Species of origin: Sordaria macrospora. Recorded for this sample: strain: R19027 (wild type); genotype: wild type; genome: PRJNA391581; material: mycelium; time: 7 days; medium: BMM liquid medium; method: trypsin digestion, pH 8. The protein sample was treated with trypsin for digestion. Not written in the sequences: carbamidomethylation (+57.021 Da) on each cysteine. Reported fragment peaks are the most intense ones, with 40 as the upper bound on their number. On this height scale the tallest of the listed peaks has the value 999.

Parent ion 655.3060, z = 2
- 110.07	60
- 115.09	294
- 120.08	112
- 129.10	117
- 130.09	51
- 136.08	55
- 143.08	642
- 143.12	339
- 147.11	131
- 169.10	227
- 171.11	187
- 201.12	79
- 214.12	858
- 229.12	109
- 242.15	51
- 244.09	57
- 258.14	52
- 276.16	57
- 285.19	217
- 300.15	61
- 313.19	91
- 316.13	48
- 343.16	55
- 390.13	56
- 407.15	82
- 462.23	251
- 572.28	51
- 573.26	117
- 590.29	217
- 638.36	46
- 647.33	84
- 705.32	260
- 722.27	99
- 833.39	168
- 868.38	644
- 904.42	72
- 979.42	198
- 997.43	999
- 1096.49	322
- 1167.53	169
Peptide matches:
* AAAVEYDQWEK, probability 0.99
Modified residues: none | Mass error: -0.9 ppm | Intensity explained: 87% | Bond coverage: 9 of 10 | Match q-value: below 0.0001 | Protein match: Glucose-methanol-choline oxidoreductase N-terminal domain-containing protein (SMACR_00180, A0A8S9A8V0) | Position in protein: 125-135 | Protein's organism: Sordaria macrospora | Stretches of unproven order: none
Matched peaks:
  147.11 y1
  276.16 y2
  462.23 y3
  590.29 y4
  705.32 y5
  868.38 y6
  997.43 y7
  1096.49 y8
  1167.53 y9
  143.08 b2
  214.12 b3
  313.19 b4
  129.10 y1-H2O
  130.09 y1-NH3
  258.14 y2-H2O
  572.28 y4-H2O
  573.26 y4-NH3
  979.42 y7-H2O
  115.09 a2
  285.19 a4
  143.12 internal AV-CO
  171.11 internal AV
  201.12 internal VE-CO
  229.12 internal VE
  242.15 internal AAV
  244.09 internal DQ
  300.15 internal AVE
  316.13 internal WE
  407.15 internal YDQ
  136.08 imm. Y